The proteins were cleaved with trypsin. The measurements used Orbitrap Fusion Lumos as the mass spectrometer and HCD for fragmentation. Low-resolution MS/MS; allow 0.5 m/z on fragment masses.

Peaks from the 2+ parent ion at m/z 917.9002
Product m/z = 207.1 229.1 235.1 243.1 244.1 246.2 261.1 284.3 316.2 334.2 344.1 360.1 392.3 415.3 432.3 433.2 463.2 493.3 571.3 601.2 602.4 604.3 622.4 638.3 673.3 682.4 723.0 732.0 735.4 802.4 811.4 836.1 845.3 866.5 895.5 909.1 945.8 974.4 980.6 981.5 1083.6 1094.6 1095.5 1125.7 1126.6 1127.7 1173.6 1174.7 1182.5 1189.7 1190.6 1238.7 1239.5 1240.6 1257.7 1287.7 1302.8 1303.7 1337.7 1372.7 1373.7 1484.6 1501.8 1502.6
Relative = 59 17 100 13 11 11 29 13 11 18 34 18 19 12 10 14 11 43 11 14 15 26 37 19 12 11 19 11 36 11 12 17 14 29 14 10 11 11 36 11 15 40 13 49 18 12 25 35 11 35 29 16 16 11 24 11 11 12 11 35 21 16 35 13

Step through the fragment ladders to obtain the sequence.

Converting the precursor at m/z 917.9002 (2+) to neutral mass gives 1833.786 Da.

y series read C-terminus first; origin at water plus a proton (19.018):
y2 261.1: +242.1 = possibly E + L/I, or K/Q + N
y3 392.3: +131.2 = M
y4 493.3: +101.0 = T
y5 622.4: +129.1 = E
y6 735.4: +113.0 = L/I
y7 866.5: +131.1 = M
y8 980.6: +114.1 = N
y9 1094.6: +114.0 = N
y10 1257.7: +163.1 = Y
y11 1372.7: +115.0 = D
y12 1501.8: +129.1 = E
Intact peptide (MH+) less the final y ion: 333.0 = possibly F + W, or M(+15.99) + W

b series from the N-terminal end, starting value H+ (1.007):
b(n) 235.1: +234.1 = an open gap
b(n) 334.2: +99.1 = V
b(n) 463.2: +129.0 = E

The steps fix {234.1}VEDYNNMLETM{242.1}, where a mass stands for residues that they leave open. I and L are not distinguished.

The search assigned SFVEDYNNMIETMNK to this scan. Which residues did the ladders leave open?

- SF: calculated 234.100, observed 234.1
- NK: calculated 242.138, observed 242.1
Whole peptide: calculated 1833.791 Da, measured 1833.786.

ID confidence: very strong
Labelled peaks:
a2 207.1
b2 235.1
y2 261.1
b3-H2O 316.2
b3 334.2
y3 392.3
b4 463.2
y4 493.3
y5-H2O 604.3
y5 622.4
y6 735.4
y7 866.5
precursor-H2O^2 909.1
y8 980.6
y8 M+1 981.5
y9 1094.6
y9 M+1 1095.5
y10 1257.7
y11 1372.7
y11 M+1 1373.7
y12-NH3 1484.6
y12 1501.8
y12 M+1 1502.6